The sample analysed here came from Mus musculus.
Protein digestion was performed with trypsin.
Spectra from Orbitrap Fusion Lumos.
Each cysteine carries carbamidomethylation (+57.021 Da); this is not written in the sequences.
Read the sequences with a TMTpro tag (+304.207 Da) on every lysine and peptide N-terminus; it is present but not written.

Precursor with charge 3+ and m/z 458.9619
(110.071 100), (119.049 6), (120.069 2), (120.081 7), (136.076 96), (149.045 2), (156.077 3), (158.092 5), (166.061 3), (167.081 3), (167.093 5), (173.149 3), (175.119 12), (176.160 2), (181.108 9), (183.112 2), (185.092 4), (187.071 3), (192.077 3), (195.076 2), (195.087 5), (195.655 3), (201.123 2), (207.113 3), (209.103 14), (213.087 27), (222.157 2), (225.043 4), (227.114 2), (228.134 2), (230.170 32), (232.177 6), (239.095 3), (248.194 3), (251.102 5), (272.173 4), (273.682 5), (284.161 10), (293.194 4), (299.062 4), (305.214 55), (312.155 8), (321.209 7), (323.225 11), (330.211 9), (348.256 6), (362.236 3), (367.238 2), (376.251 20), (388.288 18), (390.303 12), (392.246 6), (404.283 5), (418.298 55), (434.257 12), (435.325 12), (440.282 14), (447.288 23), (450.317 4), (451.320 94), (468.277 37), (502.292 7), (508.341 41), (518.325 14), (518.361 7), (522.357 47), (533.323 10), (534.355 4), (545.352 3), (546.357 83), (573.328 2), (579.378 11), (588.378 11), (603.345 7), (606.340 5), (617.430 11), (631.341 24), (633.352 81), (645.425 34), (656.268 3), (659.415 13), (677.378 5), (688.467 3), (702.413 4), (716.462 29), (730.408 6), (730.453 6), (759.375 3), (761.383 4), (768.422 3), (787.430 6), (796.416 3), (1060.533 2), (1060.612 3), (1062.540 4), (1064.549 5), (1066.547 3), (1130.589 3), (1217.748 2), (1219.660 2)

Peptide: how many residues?
The peptide is 7 residues long.

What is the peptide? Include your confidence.
LQVAHAK
Estimated confidence: 99%

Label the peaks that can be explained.
y1 (451.320); y2 (522.357); y3 (659.415); y3++ (330.211); y4 (730.453); b1 (418.298); b2 (546.357); b3 (645.425); b4 (716.462); a1 (390.303); a2 (518.361); a3 (617.430); a4 (688.467); imm. H (110.071); intact tag (305.214)